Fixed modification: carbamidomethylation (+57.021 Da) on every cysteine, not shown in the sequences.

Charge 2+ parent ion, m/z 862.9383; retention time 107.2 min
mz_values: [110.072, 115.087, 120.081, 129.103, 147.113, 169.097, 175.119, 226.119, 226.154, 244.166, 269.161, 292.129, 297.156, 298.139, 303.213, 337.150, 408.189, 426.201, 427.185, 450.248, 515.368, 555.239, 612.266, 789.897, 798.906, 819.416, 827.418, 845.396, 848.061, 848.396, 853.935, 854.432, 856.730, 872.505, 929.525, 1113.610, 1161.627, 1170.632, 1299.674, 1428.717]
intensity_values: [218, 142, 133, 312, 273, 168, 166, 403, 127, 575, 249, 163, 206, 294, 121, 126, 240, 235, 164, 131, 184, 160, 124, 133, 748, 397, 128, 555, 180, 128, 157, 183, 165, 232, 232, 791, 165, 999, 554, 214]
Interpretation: AGPAEEGPSGPMEVLRK
Certainty: 99%
Chemical formula: C73H121N21O25S | Precursor error: +3.3 ppm | Explained intensity: 68% | Protein's organism: Homo sapiens | Neutral mass: 1723.862 Da | Order not shown by the fragments: P8-S9, P11-E13, V14-L15
Annotation: {"129.103": "y1-18", "147.113": "y1", "169.097": "internal PA", "226.119": "b3", "269.161": "a4", "297.156": "b4", "298.139": "internal PAE", "303.213": "y2", "408.189": "b5-18", "426.201": "b5", "427.185": "internal PAEE", "515.368": "y4", "555.239": "b6", "612.266": "b7", "798.906": "y15^2", "827.418": "y16^2", "853.935": "precursor-18^2", "854.432": "precursor-18^2 iso1", "872.505": "y7", "929.525": "y8", "1113.610": "y10", "1170.632": "y11", "1299.674": "y12", "1428.717": "y13"}

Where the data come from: Biological source: Homo sapiens. Experimental condition: material: cell line; strain: SNU119. Cleaved with trypsin. Peptides were fragmented with HCD.